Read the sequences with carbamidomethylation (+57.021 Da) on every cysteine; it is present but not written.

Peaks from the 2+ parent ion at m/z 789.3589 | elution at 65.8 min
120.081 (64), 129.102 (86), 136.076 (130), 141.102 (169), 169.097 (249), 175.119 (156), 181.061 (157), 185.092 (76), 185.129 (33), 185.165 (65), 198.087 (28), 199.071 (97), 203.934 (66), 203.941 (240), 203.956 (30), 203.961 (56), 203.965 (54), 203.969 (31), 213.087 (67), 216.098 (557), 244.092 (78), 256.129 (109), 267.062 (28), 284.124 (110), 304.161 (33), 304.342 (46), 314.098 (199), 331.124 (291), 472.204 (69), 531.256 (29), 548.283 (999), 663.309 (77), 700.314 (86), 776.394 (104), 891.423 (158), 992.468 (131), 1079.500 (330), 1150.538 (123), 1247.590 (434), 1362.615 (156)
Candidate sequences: {"SQDPASTDLDPFER": 0.99}
Mods: none; Chemical formula: C66H100N18O27; Theoretical neutral mass: 1576.7005 Da; Error: +1.7 ppm; Intensity explained: 82%; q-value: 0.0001
Assignments:
- y1 +R, 175.119
- y2 +E, 304.161
- y4 +PF, 548.283
- y5 +D, 663.309
- y6 +L, 776.394
- y7 +D, 891.423
- y8 +T, 992.468
- y9 +S, 1079.500
- y10 +A, 1150.538
- y11 +P, 1247.590
- y12 +D, 1362.615
- b2 +SQ, 216.098
- b3 +D, 331.124
- y4-NH3, 531.256
- b2-H2O, 198.087
- b2-NH3, 199.071
- b3-NH3, 314.098
- internal PA-CO, 141.102
- internal PA, 169.097
- internal DP-CO, 185.092
- internal DP, 213.087
- internal QD, 244.092
- internal PAS, 256.129
- internal DPA, 284.124
- internal PASTD, 472.204
- imm F, 120.081

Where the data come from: The digestion used trypsin. Instrument for these spectra: Q Exactive.